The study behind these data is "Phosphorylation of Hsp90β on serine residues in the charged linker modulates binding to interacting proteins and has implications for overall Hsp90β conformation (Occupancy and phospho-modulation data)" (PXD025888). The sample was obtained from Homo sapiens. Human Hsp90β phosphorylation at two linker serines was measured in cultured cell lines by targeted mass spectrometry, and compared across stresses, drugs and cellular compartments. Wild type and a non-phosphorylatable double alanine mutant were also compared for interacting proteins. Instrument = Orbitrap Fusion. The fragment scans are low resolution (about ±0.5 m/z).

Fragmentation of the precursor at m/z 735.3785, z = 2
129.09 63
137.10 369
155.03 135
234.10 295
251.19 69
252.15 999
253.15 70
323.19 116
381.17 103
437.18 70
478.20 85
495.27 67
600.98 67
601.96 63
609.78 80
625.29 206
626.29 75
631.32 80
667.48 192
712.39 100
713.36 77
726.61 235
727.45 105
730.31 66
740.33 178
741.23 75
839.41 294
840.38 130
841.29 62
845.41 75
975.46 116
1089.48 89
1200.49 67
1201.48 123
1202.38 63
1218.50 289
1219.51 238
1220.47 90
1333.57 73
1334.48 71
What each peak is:
| m/z | ion |
|---|---|
| 137.10 | y1-H2O |
| 155.03 | y1 |
| 234.10 | b2-H2O or y2-H2O |
| 252.15 | y2 or b2 |
| 323.19 | y3 |
| 381.17 | b3 |
| 437.18 | y4 |
| 478.20 | b4-NH3 |
| 495.27 | b4 |
| 609.78 | y11(2+) or b11(2+) |
| 625.29 | y6 |
| 626.29 | y6 M+1 |
| 631.32 | b5 |
| 667.48 | y12(2+) |
| 712.39 | b6-H2O |
| 726.61 | precursor-H2O(2+) |
| 730.31 | b6 |
| 740.33 | y7 |
| 741.23 | y7 M+1 |
| 839.41 | y8 |
| 840.38 | y8 M+1 |
| 845.41 | b7 |
| 975.46 | y9 |
| 1089.48 | y10 |
| 1201.48 | b11-NH3 |
| 1202.38 | b11-NH3 M+1 |
| 1218.50 | y11 or b11 |
| 1333.57 | y12 |
| 1334.48 | y12 M+1 |
Possible sequences:
1. K[Label:13C(6)15N(2)]DENK[Label:13C(6)15N(2)]VDGMNAPK[Label:13C(6)15N(2)] [0.99]
Chemical formula: C41[13C]18H100N12[15N]6O22S
Calculated mass: 1468.7406 Da
Error: +1.2 ppm
Share of listed intensity explained: 83%
Source protein: Eukaryotic translation initiation factor 4B (EIF4B, P23588)
Protein's organism: Homo sapiens
Observed mass: 1468.742 Da
Stretches of unproven order: D2-E3, G8-M9, A11-P12